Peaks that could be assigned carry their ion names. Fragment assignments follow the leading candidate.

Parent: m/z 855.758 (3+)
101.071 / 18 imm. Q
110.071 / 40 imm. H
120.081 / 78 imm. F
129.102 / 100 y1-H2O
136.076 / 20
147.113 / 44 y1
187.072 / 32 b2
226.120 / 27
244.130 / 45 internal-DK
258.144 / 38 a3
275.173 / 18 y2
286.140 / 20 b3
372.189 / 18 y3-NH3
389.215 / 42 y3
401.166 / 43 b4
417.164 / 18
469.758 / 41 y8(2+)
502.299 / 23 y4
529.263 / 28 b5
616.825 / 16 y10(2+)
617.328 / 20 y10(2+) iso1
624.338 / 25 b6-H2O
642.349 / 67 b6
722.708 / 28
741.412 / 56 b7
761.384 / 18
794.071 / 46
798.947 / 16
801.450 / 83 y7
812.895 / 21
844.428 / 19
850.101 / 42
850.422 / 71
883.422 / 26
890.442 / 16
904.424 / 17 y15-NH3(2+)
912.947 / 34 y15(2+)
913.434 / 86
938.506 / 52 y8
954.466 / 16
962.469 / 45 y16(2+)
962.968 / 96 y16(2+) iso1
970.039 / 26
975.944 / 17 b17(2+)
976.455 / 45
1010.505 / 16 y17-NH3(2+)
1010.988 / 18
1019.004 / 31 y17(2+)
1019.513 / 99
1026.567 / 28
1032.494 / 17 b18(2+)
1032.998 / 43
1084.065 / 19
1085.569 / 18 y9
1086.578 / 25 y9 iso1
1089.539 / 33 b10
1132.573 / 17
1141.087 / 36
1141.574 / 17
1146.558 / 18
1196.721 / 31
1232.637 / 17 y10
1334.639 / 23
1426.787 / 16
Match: ADVDKLVNSFEDFFHGEILNQK (0.99)
Elemental formula: C116H173N29O37 | Calculated mass: 2564.2547 Da | Bonds covered: 16 of 21 | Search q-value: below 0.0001 | From protein: ABC transporter related protein (Celly_1383, F0RHU6) | Position in protein: 106-127 | Organism: Cellulophaga lytica | Precursor neutral mass: 2564.252 Da

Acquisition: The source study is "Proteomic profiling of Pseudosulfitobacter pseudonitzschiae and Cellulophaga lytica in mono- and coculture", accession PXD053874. Species listed for the study: Cellulophaga lytica and Pseudosulfitobacter pseudonitzschiae. Sample details: material: cells from agar colonies; medium: RMAR agar (1.2% agar). Digestion enzyme: trypsin. MS2 spectra: HCD, acquired on Orbitrap Exploris 480.